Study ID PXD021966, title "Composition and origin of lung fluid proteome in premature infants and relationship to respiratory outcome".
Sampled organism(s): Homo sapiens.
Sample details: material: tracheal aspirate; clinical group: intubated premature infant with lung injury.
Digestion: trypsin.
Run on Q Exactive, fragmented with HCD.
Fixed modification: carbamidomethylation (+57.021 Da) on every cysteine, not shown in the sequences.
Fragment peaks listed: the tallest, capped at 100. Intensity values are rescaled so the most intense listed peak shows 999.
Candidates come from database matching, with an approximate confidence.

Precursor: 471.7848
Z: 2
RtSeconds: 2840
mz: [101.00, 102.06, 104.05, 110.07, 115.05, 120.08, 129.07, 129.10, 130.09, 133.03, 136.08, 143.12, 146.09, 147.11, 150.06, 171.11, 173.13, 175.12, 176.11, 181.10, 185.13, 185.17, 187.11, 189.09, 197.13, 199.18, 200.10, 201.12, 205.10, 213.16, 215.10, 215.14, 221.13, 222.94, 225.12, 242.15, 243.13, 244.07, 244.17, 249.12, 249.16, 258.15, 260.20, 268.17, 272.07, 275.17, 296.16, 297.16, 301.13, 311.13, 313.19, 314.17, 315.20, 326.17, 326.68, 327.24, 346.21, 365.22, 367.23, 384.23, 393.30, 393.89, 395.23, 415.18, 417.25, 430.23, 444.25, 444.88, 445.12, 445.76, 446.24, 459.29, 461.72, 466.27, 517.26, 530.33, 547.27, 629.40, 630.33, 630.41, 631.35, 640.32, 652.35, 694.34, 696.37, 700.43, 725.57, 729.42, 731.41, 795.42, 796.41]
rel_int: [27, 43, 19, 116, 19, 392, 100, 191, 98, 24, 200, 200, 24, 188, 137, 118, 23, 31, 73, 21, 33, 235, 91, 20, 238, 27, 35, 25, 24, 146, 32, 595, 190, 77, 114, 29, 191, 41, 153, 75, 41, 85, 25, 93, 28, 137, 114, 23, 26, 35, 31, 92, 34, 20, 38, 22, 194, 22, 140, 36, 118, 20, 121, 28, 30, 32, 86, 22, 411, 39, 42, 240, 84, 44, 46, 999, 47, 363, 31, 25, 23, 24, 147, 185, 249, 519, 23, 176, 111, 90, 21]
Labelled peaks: y1 (147.11); y2 (275.17); y3 (346.21); y4 (459.29); y5 (530.33); y6 (629.40); y6++ (315.20); y7 (700.43); b2 (243.13); b3 (314.17); y1-H2O (129.10); y1-NH3 (130.09); y2-NH3 (258.15); b2-H2O (225.12); b3-H2O (296.16); b4-H2O (395.23); b5-H2O (466.27); a1 (102.06); a2 (215.14); int. AV-CO (143.12); int. AV (171.11); int. LA (185.13); int. AQ (200.10); int. AVA (242.15); int. LAQ (313.19); int. ALAQ (384.23)
ID: ELAVALAQK
Confidence: 99%
Mods: none; Explained intensity: 48%; Protein: Mesothelin (MSLN, Q13421); Species: Homo sapiens; Order taken from the database: E1-L2